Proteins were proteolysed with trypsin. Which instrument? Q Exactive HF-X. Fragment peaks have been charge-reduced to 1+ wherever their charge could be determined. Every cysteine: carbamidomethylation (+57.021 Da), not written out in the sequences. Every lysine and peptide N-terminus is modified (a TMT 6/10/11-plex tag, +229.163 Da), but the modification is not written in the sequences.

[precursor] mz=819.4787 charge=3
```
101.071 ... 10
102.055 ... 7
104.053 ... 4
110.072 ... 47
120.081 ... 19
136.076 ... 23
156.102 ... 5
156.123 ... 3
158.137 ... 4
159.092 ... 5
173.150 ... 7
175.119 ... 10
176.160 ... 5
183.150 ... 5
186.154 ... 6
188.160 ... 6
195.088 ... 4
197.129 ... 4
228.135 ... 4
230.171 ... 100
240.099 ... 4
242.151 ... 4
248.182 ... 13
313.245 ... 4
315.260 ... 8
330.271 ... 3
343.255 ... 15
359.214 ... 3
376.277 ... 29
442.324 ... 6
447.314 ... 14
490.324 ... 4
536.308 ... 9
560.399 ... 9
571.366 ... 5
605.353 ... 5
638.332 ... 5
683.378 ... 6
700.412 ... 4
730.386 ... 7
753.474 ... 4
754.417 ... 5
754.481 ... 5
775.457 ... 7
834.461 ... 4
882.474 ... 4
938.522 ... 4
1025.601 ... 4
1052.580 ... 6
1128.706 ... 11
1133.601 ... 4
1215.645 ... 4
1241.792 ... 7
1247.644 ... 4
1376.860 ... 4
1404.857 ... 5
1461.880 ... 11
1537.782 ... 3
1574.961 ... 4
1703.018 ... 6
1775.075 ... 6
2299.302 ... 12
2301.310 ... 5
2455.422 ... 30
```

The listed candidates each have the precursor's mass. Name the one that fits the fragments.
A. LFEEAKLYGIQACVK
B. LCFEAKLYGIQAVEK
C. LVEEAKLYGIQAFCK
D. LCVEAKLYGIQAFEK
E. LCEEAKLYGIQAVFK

Candidate C, LVEEAKLYGIQAFCK. Compare the matched b and y ions: 4 for A, 2 for B, 17 for C, 2 for D and 2 for E.

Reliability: high
Fragment ions: 376.277 is y1, 536.308 is y2, 683.378 is y3, 754.417 is y4, 882.474 is y5, 1052.580 is y7, 1215.645 is y8, 343.255 is b1, 442.324 is b2, 571.366 is b3, 700.412 is b4, 1128.706 is b6, 1241.792 is b7, 1404.857 is b8, 1461.880 is b9, 1574.961 is b10, 1703.018 is b11, 315.260 is a1, 1376.860 is a8, 101.071 is Q immonium, 102.055 is E immonium, 120.081 is F immonium, 136.076 is Y immonium, 230.171 is cleaved tag